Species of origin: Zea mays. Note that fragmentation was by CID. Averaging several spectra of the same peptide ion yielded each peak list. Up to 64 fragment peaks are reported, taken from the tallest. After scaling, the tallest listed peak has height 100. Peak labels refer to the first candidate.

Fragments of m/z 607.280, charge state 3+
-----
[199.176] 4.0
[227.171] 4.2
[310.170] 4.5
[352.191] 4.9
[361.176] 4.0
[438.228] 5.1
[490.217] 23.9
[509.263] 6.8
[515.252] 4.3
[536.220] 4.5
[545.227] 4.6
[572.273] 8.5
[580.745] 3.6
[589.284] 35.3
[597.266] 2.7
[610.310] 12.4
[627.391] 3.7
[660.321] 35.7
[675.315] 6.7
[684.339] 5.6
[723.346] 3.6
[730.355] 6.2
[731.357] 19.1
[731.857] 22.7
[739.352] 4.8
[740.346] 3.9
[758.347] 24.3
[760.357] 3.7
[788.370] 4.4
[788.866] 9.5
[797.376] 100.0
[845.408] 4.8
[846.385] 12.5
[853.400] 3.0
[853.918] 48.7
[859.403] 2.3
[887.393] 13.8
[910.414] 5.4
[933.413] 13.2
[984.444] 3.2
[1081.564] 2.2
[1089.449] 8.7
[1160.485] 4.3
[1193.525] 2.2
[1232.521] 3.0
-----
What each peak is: 361.176 is y3 +DAR | 490.217 is y4 +E | 589.284 is y5 +V | 660.321 is y6 +A | 731.357 is y7 +A | 846.385 is y8 +D | 933.413 is y9 +S | 352.191 is b3 +THL | 515.252 is b4 +Y | 572.273 is b5 +G | 758.347 is b6 +W | 887.393 is b7 +E | 1089.449 is b9 +SD | 545.227 is b9++ | 1160.485 is b10 +A | 580.745 is b10++ | 740.346 is b6-H2O | 536.220 is b9-H2O++ | 730.355 is a6 | 859.403 is a7
Peptide: THLYGWESDAAVEDAR - very high, 99%
Chemical formula: C79H114N22O28
Intensity explained: 46%
Backbone bonds with an ion: 11 of 15